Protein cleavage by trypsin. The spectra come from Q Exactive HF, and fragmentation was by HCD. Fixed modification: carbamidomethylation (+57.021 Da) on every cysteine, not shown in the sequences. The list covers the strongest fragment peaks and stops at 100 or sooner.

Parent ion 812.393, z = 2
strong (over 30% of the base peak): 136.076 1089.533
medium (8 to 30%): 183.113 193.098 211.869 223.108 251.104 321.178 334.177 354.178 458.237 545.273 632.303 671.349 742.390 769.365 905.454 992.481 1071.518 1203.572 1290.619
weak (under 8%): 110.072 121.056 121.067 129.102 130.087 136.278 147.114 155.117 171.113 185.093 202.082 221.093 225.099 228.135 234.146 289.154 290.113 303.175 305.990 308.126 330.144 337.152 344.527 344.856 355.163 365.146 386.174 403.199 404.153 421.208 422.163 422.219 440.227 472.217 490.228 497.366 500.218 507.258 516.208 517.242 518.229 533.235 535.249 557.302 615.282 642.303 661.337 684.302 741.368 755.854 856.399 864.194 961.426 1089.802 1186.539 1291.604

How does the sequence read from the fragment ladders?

For precursor m/z 812.393 and charge 2+: neutral mass 1622.771 Da.

y series, C-terminal residue first, counted from water plus a proton (19.018):
y1 147.114: +128.096 = K
y2 234.146: +87.032 = S
y3 321.178: +87.032 = S
y4 458.237: +137.059 = H
y5 557.302: +99.065 = V
y6 671.349: +114.047 = N
y7 742.390: +71.041 = A
y8 905.454: +163.064 = Y
y9 992.481: +87.027 = S
y10 1089.533: +97.052 = P
y11 1203.572: +114.039 = N
y12 1290.619: +87.047 = S
Beyond the last y ion, up to the whole peptide (MH+): 333.16 = maybe F + W; order not shown

b ions read from the N-terminal end; the starting point is a proton (1.007):
b2 171.113: +170.106 = maybe A + V, or G + L/I; order not shown
b3 334.177: +163.064 = Y
b4 421.208: +87.031 = S
b5 535.249: +114.041 = N
b6 632.303: +97.054 = P

So far the sequence reads [170.106 Da]YSNPSYANVHSSK, with masses in place of the unread parts.

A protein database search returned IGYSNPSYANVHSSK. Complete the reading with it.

170.106 = IG (calculated 170.106)
Peptide mass: 1622.769 Da (calculated).

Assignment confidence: very high
Ions assigned:
  147.114 y1+
  234.146 y2+
  321.178 y3+
  458.237 y4+
  557.302 y5+
  671.349 y6+
  742.390 y7+
  905.454 y8+
  992.481 y9+
  1089.533 y10+
  545.273 y10++
  1203.572 y11+
  1290.619 y12+
  755.854 y14++
  171.113 b2+
  334.177 b3+
  421.208 b4+
  535.249 b5+
  632.303 b6+
  129.102 y1-H2O+
  130.087 y1-NH3+
  440.227 y4-H2O+
  1071.518 y10-H2O+
  1186.539 y11-NH3+
  403.199 b4-H2O+
  517.242 b5-H2O+
  518.229 b5-NH3+
  615.282 b6-NH3+
  507.258 a5+
  185.093 internal PS
  193.098 internal GY-CO
  202.082 internal SN
  221.093 internal GY
  223.108 internal YS-CO
  225.099 internal HS
  251.104 internal YS
  290.113 internal GYS-H2O
  308.126 internal GYS
  365.146 internal YSN
  533.235 internal PSYAN
  110.072 imm H
  136.076 imm Y